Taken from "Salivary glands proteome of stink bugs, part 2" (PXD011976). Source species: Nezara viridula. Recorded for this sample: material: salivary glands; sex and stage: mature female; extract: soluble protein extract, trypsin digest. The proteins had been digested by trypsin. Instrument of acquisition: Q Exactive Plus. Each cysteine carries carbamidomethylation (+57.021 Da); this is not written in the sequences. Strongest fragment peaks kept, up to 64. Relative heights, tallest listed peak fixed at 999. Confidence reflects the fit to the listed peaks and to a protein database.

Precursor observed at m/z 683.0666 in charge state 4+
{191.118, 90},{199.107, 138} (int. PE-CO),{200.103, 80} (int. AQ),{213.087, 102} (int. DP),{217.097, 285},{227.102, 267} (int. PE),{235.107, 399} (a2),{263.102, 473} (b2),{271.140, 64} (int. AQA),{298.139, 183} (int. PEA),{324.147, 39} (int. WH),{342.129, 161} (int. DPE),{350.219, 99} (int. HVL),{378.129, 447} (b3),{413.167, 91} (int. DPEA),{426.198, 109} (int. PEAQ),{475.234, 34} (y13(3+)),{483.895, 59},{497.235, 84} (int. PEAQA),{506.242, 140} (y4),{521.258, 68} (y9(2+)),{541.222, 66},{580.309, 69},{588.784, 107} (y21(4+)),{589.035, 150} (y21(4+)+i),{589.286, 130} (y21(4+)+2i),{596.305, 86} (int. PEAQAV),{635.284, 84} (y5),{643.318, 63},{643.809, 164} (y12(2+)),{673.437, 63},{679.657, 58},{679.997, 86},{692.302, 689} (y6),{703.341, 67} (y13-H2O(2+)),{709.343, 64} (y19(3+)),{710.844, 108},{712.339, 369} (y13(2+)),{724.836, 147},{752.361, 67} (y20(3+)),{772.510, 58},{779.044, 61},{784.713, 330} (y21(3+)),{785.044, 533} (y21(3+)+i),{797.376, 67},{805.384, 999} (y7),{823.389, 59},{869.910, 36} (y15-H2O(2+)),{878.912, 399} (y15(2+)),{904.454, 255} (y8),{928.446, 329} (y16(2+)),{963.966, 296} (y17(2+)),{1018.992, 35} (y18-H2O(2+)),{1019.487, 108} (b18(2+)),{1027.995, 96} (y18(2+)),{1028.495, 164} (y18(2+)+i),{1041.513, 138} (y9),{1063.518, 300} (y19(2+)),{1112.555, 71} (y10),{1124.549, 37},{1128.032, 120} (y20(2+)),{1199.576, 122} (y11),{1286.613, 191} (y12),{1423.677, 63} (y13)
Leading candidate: FDDPEAQAVFWHSSAHVLGEAMER (0.99)
PTMs: none; Molecular formula: C121H173N33O38S; Mass error: +1.2 ppm; Explained intensity: 87%; Cleavages seen: 18 of 23; Protein match: threonine--tRNA ligase (NEZAVI_LOCUS11481, A0A9P0HIP2); Residues: 202-225; Species: Nezara viridula; Measured neutral mass: 2728.237 Da